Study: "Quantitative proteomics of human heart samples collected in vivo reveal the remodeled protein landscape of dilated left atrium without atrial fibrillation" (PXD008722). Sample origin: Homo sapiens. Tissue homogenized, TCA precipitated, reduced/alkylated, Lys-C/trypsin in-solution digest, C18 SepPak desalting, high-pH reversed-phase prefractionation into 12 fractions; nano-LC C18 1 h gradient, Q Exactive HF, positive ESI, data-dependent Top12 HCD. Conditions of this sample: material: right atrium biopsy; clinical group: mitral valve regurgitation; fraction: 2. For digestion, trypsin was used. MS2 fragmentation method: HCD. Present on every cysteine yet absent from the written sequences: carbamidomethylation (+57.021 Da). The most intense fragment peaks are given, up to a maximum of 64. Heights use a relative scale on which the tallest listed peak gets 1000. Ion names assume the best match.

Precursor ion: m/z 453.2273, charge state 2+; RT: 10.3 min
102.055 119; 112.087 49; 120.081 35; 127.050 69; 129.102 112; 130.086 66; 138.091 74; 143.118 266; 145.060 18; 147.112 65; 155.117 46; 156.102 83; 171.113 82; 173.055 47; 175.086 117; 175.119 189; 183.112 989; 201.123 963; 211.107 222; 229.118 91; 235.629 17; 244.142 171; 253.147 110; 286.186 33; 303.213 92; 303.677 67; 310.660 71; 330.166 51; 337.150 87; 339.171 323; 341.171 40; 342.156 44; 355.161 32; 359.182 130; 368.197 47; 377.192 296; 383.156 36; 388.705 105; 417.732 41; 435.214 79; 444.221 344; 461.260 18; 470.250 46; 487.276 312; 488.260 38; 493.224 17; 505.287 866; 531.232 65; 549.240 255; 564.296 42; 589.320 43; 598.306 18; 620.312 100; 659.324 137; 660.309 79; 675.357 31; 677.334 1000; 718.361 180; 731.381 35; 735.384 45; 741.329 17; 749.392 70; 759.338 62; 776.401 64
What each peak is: 102.055 = a1, 112.087 = imm R-NH3, 129.102 = y1-H2O, 130.086 = y1-NH3, 145.060 = internal GD-CO, 147.112 = y1, 173.055 = internal GD, 201.123 = a2, 211.107 = b2-H2O, 229.118 = b2, 286.186 = y2-NH3, 303.213 = y2, 310.660 = y4 2+, 330.166 = y5-H2O 2+, 339.171 = y5 2+, 359.182 = internal W[Oxidation]R, 383.156 = b4-H2O, 388.705 = y6 2+, 444.221 = prec-H2O 2+, 487.276 = y3-H2O, 488.260 = y3-NH3, 505.287 = y3, 531.232 = internal GDW[Oxidation]R, 620.312 = y4, 659.324 = y5-H2O, 660.309 = y5-NH3, 677.334 = y5, 741.329 = b6-H2O, 759.338 = b6, 776.401 = y6
Top hit: EVGDW[Oxidation]RK
Certainty: high
Could also be: -
Calculated mass: 904.4403 Da | Precursor mass error: -0.3 ppm | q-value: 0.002 | Precursor neutral mass: 904.440 Da | Stretches of unproven order: none